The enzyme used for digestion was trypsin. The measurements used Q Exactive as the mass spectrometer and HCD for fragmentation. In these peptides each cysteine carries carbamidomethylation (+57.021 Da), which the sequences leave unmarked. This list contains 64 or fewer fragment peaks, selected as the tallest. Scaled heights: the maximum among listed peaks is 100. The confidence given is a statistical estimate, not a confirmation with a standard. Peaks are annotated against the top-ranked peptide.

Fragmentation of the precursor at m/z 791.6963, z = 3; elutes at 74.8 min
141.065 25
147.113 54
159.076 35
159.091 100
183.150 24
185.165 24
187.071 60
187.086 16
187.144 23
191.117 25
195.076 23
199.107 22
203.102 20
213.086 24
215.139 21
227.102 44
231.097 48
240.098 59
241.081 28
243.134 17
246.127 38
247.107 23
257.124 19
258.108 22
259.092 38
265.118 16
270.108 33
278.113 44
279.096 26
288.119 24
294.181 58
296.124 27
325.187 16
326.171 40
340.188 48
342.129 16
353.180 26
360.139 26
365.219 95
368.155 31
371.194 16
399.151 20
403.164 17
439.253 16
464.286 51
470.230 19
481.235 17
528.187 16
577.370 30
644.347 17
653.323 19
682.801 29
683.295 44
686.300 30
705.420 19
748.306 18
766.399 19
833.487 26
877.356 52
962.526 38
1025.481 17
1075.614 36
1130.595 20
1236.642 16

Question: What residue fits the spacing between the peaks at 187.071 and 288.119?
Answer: They sit 101.048 apart, and that matches threonine (T) (residue mass 101.048).

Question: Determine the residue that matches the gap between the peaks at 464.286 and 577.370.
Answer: The observed gap, 113.084, agrees with the residue mass of leucine or isoleucine (L/I), 113.084.

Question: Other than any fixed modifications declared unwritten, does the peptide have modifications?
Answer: No.

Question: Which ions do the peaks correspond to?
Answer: 147.11 [y1+ +K], 294.18 [y2+ +F], 365.22 [y3+ +A], 464.29 [y4+ +V], 577.37 [y5+ +L], 833.49 [y7+ +QQ], 962.53 [y8+ +E], 1075.61 [y9+ +L], 187.07 [b2+ +GE], 288.12 [b3+ +T], 270.11 [b3-H2O+], 399.15 [b4-H2O+], 528.19 [b5-H2O+], 159.08 [a2+], 342.13 [int ETE-H2O], 353.18 [int LEQ-H2O], 360.14 [int ETE], 371.19 [int LEQ], 403.16 [int CLE], 159.09 [imm(W)]

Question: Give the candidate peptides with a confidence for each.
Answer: GETEEEYNWCLEQQLVAFK
Confidence: 0.99

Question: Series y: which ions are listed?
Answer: y1, y2, y3, y4, y5, y7, y8 and y9.